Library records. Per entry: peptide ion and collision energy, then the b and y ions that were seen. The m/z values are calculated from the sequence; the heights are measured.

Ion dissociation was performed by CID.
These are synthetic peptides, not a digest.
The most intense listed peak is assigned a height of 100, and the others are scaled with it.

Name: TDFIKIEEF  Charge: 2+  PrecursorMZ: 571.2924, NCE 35
> '166.086': 17 "y1"
> '217.082': 10 "b2"
> '295.129': 8 "y2"
> '303.168': 2 "b5^2"
> '333.179': 1 "y5^2"
> '364.150': 14 "b3"
> '389.721': 3 "y6^2"
> '424.171': 25 "y3"
> '424.232': 25 "b7^2"
> '463.255': 12 "y7^2"
> '477.234': 16 "b4"
> '488.753': 100 "b8^2"
> '520.769': 3 "y8^2"
> '537.255': 11 "y4"
> '605.329': 4 "b5"
> '665.350': 27 "y5"
> '718.413': 10 "b6"
> '778.435': 16 "y6"
> '847.456': 21 "b7"
> '925.503': 21 "y7"
> '976.499': 52 "b8"

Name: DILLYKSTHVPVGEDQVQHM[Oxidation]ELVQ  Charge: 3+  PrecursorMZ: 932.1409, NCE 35
> '342.202': 7 "b3"
> '359.229': 1 "y3"
> '373.726': 1 "b6^2"
> '450.716': 1 "y7^2"
> '455.286': 5 "b4"
> '488.271': 1 "y4"
> '500.250': 1 "y8^2"
> '536.295': 4 "b9^2"
> '564.279': 1 "y9^2"
> '585.830': 7 "b10^2"
> '618.350': 3 "b5"
> '635.307': 2 "y5"
> '683.890': 4 "b12^2"
> '686.314': 1 "y11^2"
> '712.401': 1 "b13^2"
> '746.445': 2 "b6"
> '764.359': 2 "y13^2"
> '772.366': 5 "y6"
> '776.922': 4 "b14^2"
> '812.885': 50 "y14^2"
> '833.477': 1 "b7"
> '834.436': 11 "b15^2"
> '862.420': 10 "y15^2"
> '898.465': 3 "b16^2"
> '900.424': 6 "y7"
> '934.524': 1 "b8"
> '947.999': 2 "b17^2"
> '981.473': 2 "y17^2"
> '999.493': 3 "y8"
> '1012.028': 8 "b18^2"
> '1024.989': 6 "y18^2"
> '1071.583': 7 "b9"
> '1080.558': 12 "b19^2"
> '1089.036': 6 "y19^2"
> '1127.551': 5 "y9"
> '1154.076': 12 "b20^2"
> '1170.568': 40 "y20^2"
> '1170.652': 40 "b10"
> '1218.597': 25 "b21^2"
> '1227.110': 3 "y21^2"
> '1242.578': 4 "y10"
> '1267.704': 5 "b11"
> '1275.139': 69 "b22^2"
> '1283.652': 3 "y22^2"
> '1324.673': 100 "b23^2"
> '1366.773': 1 "b12"
> '1371.621': 1 "y11"
> '1423.794': 1 "b13"
> '1428.642': 2 "y12"
> '1527.711': 1 "y13"
> '1552.837': 1 "b14"
> '1624.764': 4 "y14"
> '1667.864': 1 "b15"
> '1723.832': 1 "y15"
> '1795.922': 1 "b16"

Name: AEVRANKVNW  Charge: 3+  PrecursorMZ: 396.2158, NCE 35
> '201.087': 11 "b2"
> '205.097': 1 "y1"
> '228.632': 1 "b4^2"
> '264.150': 1 "b5^2"
> '300.155': 1 "b3"
> '319.140': 1 "y2"
> '321.172': 1 "b6^2"
> '330.677': 1 "y5^2"
> '418.208': 1 "y3"
> '434.754': 1 "b8^2"
> '444.246': 5 "y7^2"
> '456.257': 1 "b4"
> '491.775': 3 "b9^2"
> '493.780': 100 "y8^2"
> '527.294': 1 "b5"
> '546.303': 1 "y4"
> '558.301': 16 "y9^2"
> '641.337': 1 "b6"
> '660.346': 1 "y5"
> '731.383': 1 "y6"
> '769.432': 1 "b7"
> '868.500': 1 "b8"

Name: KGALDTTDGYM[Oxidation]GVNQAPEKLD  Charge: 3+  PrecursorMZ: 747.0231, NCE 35
> '243.140': 1 "b5^2"
> '247.129': 3 "y2"
> '257.161': 1 "b3"
> '301.163': 1 "y5^2"
> '344.187': 1 "b7^2"
> '370.245': 2 "b4"
> '375.224': 4 "y3"
> '430.211': 1 "b9^2"
> '485.272': 4 "b5"
> '504.266': 2 "y4"
> '507.267': 1 "y9^2"
> '511.743': 2 "b10^2"
> '535.777': 3 "y10^2"
> '585.261': 8 "b11^2"
> '586.320': 5 "b6"
> '601.319': 57 "y5"
> '609.295': 4 "y11^2"
> '613.772': 5 "b12^2"
> '663.306': 16 "b13^2"
> '672.356': 17 "y6"
> '687.367': 3 "b7"
> '690.827': 7 "y12^2"
> '719.338': 15 "y13^2"
> '720.327': 14 "b14^2"
> '776.851': 3 "y14^2"
> '784.357': 28 "b15^2"
> '800.415': 3 "y7"
> '802.394': 9 "b8"
> '819.875': 100 "b16^2"
> '827.375': 1 "y15^2"
> '859.416': 3 "b9"
> '868.401': 2 "b17^2"
> '914.458': 15 "y8"
> '932.923': 21 "b18^2"
> '935.412': 1 "y17^2"
> '996.970': 77 "b19^2"
> '1013.526': 1 "y9"
> '1022.479': 3 "b10"
> '1027.473': 2 "y19^2"
> '1053.512': 13 "b20^2"
> '1055.984': 3 "y20^2"
> '1070.548': 4 "y10"
> '1169.514': 2 "b11"
> '1217.583': 1 "y11"
> '1226.536': 1 "b12"
> '1325.604': 2 "b13"
> '1439.647': 1 "b14"
> '1552.695': 1 "y14"
> '1567.706': 1 "b15"
> '1638.743': 1 "b16"

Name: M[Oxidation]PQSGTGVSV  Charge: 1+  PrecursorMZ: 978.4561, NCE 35
> '304.187': 1 "y3"
> '361.208': 1 "y4"
> '373.154': 14 "b3"
> '460.186': 12 "b4"
> '462.256': 2 "y5"
> '517.208': 6 "b5"
> '519.277': 6 "y6"
> '606.309': 30 "y7"
> '618.255': 20 "b6"
> '675.277': 17 "b7"
> '734.368': 52 "y8"
> '774.345': 100 "b8"
> '831.421': 8 "y9"
> '861.377': 32 "b9"

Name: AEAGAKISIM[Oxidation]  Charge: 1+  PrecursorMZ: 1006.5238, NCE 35
> '329.146': 1 "b4"
> '366.169': 1 "y3"
> '400.183': 11 "b5"
> '479.253': 2 "y4"
> '528.278': 23 "b6"
> '607.348': 9 "y5"
> '641.362': 100 "b7"
> '678.385': 3 "y6"
> '728.394': 22 "b8"
> '735.407': 7 "y7"
> '806.444': 25 "y8"
> '841.478': 79 "b9"
> '935.487': 1 "y9"

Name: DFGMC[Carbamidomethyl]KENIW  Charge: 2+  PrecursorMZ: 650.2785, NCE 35
> '205.097': 17 "y1"
> '263.103': 4 "b2"
> '318.181': 5 "y2"
> '320.124': 7 "b3"
> '345.184': 1 "y5^2"
> '370.149': 1 "b6^2"
> '425.200': 1 "y6^2"
> '432.224': 1 "y3"
> '451.165': 4 "b4"
> '490.720': 1 "y7^2"
> '491.691': 4 "b8^2"
> '519.231': 5 "y8^2"
> '548.234': 34 "b9^2"
> '561.267': 1 "y4"
> '592.765': 3 "y9^2"
> '611.195': 5 "b5"
> '689.362': 4 "y5"
> '739.290': 2 "b6"
> '849.392': 16 "y6"
> '868.333': 3 "b7"
> '980.433': 2 "y7"
> '982.376': 16 "b8"
> '1037.454': 11 "y8"
> '1095.460': 100 "b9"
> '1184.523': 1 "y9"

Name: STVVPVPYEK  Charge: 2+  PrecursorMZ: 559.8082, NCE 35
> '189.087': 2 "b2"
> '276.155': 1 "y2"
> '288.155': 16 "b3"
> '318.174': 1 "y5^2"
> '366.700': 3 "y6^2"
> '387.224': 43 "b4"
> '416.234': 1 "y7^2"
> '465.768': 4 "y8^2"
> '484.277': 1 "b5"
> '516.292': 1 "y9^2"
> '536.271': 7 "y4"
> '583.345': 5 "b6"
> '635.340': 1 "y5"
> '680.398': 1 "b7"
> '732.393': 100 "y6"
> '831.461': 18 "y7"
> '843.461': 1 "b8"
> '930.529': 8 "y8"
> '972.504': 2 "b9"

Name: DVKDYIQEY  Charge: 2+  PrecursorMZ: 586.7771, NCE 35
> '182.081': 23 "y1"
> '215.103': 10 "b2"
> '311.124': 28 "y2"
> '311.148': 28 "b5^2"
> '343.198': 8 "b3"
> '367.690': 1 "b6^2"
> '431.719': 9 "b7^2"
> '439.182': 55 "y3"
> '458.225': 5 "b4"
> '479.729': 1 "y7^2"
> '496.240': 56 "b8^2"
> '552.266': 15 "y4"
> '621.288': 20 "b5"
> '715.330': 4 "y5"
> '734.372': 90 "b6"
> '830.357': 21 "y6"
> '862.430': 100 "b7"
> '958.452': 34 "y7"
> '991.473': 83 "b8"

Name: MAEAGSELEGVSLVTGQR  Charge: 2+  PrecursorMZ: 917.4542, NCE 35
> '303.178': 1 "y2"
> '332.127': 3 "b3"
> '360.199': 9 "y3"
> '403.165': 3 "b4"
> '460.186': 2 "b5"
> '461.247': 39 "y4"
> '523.285': 1 "y10^2"
> '547.218': 2 "b6"
> '560.315': 27 "y5"
> '579.828': 1 "y11^2"
> '644.349': 1 "y12^2"
> '673.399': 21 "y6"
> '676.261': 9 "b7"
> '716.376': 2 "y14^2"
> '751.894': 10 "y15^2"
> '760.431': 100 "y7"
> '789.345': 15 "b8"
> '816.415': 10 "y16^2"
> '851.934': 2 "y17^2"
> '859.500': 12 "y8"
> '916.521': 1 "y9"
> '975.409': 6 "b10"
> '1045.564': 57 "y10"
> '1074.477': 48 "b11"
> '1158.648': 50 "y11"
> '1161.509': 9 "b12"
> '1274.593': 13 "b13"
> '1287.690': 20 "y12"
> '1373.662': 28 "b14"
> '1374.722': 17 "y13"
> '1431.744': 24 "y14"
> '1474.709': 10 "b15"
> '1502.781': 8 "y15"
> '1531.731': 1 "b16"
> '1631.823': 1 "y16"
> '1659.789': 6 "b17"
> '1702.861': 1 "y17"